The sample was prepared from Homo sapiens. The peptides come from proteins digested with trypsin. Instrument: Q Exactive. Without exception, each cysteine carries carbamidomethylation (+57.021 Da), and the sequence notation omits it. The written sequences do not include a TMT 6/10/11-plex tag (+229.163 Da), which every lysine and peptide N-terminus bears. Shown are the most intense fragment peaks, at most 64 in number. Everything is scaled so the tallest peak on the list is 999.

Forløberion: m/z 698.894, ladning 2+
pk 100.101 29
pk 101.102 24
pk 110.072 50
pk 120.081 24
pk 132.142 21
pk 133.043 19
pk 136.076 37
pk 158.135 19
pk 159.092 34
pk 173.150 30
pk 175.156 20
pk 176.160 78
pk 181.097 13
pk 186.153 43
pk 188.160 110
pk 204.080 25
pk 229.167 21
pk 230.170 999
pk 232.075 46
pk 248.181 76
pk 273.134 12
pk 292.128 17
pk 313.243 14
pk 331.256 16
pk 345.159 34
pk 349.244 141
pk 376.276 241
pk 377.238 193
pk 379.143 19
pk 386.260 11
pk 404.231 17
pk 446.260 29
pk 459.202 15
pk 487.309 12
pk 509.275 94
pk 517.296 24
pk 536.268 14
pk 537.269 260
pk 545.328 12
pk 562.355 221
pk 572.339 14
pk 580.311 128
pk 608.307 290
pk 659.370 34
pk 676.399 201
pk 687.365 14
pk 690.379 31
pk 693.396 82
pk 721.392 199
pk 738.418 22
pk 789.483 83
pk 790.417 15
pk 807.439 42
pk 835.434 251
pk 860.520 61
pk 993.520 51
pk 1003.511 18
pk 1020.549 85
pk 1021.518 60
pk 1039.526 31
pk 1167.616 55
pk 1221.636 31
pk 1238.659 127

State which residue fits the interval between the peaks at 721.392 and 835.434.
A gap of 114.042 fits asparagine (N), residue mass 114.043.

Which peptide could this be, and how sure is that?
FCALNWK (high)

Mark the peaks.
120.081 = immonium F | 133.043 = immonium C(cam) | 159.092 = immonium W | 204.080 = internal CA-CO | 230.170 = cleaved tag | 232.075 = internal CA | 345.159 = internal CAL | 349.244 = a1 | 376.276 = y1 | 377.238 = b1 | 459.202 = internal CALN | 509.275 = a2 | 537.269 = b2 | 545.328 = y2-NH3 | 562.355 = y2 | 580.311 = a3 | 608.307 = b3 | 659.370 = y3-NH3 | 676.399 = y3 | 690.379 = p-NH3^2+ | 693.396 = a4 | 721.392 = b4 | 789.483 = y4 | 807.439 = a5 | 835.434 = b5 | 860.520 = y5 | 993.520 = a6 | 1003.511 = b6-H2O | 1020.549 = y6 | 1021.518 = b6

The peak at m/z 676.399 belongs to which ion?
The peak at m/z 676.399 belongs to y3, i.e. the last 3 residues (NWK), charge 1+.

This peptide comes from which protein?
Regucalcin (RGN, Q15493), residues 77 to 83.

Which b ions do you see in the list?
b1, b2, b3, b4, b5 and b6.